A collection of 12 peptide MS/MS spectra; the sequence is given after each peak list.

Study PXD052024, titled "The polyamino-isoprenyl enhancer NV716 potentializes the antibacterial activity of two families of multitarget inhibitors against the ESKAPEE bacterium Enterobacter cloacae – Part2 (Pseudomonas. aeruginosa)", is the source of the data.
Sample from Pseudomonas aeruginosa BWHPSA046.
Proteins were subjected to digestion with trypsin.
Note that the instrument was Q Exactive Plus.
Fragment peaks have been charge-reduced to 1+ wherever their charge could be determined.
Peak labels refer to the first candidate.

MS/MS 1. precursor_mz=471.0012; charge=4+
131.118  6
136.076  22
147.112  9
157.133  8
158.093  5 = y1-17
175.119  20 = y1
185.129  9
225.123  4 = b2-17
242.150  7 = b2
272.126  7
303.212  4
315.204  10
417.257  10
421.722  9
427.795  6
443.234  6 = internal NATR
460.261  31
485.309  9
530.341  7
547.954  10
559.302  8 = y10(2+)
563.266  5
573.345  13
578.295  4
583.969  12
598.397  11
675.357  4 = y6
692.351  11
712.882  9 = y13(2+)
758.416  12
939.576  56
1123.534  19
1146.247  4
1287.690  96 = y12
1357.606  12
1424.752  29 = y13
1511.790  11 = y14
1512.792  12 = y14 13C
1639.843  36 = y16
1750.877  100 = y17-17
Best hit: IQGASHGLNATRPAAFNR
Estimated confidence: high, 90%

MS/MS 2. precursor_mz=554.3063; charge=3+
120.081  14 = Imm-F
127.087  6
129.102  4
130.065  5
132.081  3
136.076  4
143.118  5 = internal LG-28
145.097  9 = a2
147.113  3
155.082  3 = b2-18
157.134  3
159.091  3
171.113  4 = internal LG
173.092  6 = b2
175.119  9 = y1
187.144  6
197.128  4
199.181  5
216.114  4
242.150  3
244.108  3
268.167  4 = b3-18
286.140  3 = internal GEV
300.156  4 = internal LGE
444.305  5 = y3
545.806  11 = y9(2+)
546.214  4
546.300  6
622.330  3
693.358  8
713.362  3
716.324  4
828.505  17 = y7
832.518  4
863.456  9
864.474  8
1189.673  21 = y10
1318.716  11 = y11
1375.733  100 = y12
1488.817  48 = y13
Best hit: ATLGEVFDVAVDLRR
Estimated confidence: very high, 99%

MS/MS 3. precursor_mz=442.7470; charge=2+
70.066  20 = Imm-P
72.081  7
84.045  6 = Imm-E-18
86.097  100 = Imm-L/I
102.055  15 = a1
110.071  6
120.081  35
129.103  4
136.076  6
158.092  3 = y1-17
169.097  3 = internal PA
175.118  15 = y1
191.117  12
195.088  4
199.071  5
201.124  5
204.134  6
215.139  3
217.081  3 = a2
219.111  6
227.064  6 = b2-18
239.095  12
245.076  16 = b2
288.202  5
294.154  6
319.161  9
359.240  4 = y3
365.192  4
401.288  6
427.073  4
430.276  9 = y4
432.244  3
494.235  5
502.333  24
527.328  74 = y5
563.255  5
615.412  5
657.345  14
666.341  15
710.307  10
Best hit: EDIPALAR
Estimated confidence: very high, 98%

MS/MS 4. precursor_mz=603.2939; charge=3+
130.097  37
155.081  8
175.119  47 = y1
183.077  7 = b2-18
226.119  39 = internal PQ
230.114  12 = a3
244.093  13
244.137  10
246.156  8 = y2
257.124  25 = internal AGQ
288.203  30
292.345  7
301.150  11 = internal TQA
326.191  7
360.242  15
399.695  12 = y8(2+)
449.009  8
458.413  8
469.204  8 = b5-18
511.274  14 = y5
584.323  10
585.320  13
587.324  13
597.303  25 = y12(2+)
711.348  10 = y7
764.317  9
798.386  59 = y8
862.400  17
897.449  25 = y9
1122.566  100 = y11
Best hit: EAGQTQAPQVSAEGHAAR
Estimated confidence: high, 90%

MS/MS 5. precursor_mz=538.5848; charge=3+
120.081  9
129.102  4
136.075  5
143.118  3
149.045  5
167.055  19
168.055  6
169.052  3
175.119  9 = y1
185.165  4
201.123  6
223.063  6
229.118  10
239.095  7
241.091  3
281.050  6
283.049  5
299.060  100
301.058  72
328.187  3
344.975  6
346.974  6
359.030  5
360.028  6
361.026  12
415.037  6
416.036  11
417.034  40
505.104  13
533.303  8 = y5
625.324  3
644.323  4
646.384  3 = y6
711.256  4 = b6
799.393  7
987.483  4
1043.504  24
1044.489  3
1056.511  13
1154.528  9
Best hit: HVDDEDEQLASSLR
Estimated confidence: high, 90%

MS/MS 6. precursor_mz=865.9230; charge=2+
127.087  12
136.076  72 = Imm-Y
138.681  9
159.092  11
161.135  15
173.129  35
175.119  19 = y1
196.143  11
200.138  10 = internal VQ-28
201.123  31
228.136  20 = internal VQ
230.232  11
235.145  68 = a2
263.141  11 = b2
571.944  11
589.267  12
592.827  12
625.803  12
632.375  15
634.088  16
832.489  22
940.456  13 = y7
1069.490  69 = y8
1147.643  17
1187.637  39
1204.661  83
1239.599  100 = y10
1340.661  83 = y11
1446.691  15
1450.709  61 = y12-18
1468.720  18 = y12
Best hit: YVQTGIENDEFFLR
Estimated confidence: high, 90%

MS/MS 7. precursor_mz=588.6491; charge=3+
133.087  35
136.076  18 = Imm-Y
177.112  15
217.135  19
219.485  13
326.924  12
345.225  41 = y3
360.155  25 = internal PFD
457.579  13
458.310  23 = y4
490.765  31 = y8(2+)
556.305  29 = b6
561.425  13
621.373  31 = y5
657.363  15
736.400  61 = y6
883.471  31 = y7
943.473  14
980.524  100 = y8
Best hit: AGVSQLEVPFDYLIGR
Estimated confidence: high, 90%

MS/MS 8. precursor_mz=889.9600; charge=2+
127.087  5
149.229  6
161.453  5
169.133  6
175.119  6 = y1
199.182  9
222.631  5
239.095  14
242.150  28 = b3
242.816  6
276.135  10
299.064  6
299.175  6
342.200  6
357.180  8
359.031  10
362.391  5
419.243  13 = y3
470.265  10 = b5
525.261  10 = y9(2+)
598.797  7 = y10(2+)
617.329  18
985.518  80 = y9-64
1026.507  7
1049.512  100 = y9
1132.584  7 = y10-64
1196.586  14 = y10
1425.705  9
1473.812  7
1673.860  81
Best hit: GALIDLFPM(ox)GSELPFR
Estimated confidence: high, 90%

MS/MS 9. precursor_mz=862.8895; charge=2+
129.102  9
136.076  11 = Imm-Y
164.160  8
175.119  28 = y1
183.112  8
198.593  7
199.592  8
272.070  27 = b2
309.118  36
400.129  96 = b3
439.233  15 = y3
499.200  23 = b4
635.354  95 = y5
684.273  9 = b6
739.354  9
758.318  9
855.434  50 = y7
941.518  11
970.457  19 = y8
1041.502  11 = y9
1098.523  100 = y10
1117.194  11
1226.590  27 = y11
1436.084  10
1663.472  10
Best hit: (pyro)-QC(cam)QVQGADGYPVYTR
Estimated confidence: very high, 99%

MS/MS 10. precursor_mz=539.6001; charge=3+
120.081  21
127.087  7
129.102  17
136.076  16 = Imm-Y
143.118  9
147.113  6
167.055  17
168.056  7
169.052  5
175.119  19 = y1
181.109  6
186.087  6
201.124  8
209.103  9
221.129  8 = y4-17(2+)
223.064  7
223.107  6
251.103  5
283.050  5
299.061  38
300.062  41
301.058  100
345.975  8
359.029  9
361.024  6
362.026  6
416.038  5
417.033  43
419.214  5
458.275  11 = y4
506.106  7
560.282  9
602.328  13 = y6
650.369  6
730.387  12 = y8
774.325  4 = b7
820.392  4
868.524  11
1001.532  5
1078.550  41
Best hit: AM(ox)AHPSYLGAGSPVSR
Estimated confidence: high, 90%

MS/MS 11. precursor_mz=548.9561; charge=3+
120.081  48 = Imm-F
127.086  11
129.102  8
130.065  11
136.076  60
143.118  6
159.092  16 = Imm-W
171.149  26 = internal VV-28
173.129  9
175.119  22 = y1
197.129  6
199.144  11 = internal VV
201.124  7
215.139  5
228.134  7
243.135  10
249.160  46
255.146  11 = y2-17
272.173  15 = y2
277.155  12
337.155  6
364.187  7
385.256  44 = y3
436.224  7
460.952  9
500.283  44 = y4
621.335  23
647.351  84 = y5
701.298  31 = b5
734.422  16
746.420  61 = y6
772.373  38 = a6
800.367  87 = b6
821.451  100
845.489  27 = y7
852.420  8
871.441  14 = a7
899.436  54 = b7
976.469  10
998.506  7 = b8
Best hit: NERDWVVVFDIPR
Estimated confidence: very high, 99%

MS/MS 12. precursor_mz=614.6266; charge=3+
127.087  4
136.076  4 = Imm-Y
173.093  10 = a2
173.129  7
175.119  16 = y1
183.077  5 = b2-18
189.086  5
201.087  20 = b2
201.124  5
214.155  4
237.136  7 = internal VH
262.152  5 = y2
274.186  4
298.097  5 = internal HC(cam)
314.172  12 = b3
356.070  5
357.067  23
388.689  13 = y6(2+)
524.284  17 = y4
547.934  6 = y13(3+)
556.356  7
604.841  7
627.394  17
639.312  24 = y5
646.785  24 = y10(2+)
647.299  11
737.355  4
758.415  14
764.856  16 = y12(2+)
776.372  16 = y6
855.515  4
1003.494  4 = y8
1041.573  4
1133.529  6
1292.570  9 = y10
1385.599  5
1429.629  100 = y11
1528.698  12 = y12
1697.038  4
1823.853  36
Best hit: EAIVHC(cam)EQVHDYVSR
Estimated confidence: very high, 99%